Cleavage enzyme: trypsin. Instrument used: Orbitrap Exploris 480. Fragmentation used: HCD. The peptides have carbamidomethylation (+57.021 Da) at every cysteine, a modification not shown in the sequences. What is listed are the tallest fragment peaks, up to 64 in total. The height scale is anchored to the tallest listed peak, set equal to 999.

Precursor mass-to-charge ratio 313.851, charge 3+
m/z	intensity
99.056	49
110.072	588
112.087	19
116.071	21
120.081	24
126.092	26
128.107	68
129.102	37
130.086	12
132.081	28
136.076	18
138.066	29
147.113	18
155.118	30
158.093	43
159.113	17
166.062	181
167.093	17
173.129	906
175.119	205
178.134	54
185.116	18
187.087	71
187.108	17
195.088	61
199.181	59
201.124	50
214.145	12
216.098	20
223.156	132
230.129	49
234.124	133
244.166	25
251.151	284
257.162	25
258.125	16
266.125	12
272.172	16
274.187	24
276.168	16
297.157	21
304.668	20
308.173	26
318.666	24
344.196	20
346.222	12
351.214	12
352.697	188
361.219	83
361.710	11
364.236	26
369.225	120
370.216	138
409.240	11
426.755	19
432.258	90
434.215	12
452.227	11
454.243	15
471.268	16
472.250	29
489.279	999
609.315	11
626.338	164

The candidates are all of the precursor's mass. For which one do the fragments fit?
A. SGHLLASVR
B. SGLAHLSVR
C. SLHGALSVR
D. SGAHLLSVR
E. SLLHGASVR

The answer is E.

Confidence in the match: very high, 99%
Peak labels: 110.072 imm. H | 112.087 imm. R-17 | 158.093 y1-17 | 159.113 internal SV-28 | 167.093 internal HG-28 | 173.129 a2 | 175.119 y1 | 187.108 internal SV | 195.088 internal HG | 201.124 b2 | 216.098 internal GAS | 223.156 internal LH-28 | 251.151 internal LH | 257.162 y2-17 | 266.125 internal HGA | 274.187 y2 | 304.668 y6-18(2+) | 308.173 parent-17(3+) | 344.196 y3-17 | 361.219 y3 | 364.236 internal LLH | 370.216 y7(2+) | 426.755 y8(2+) | 432.258 y4 | 471.268 y5-18 | 472.250 y5-17 | 489.279 y5 | 609.315 y6-17 | 626.338 y6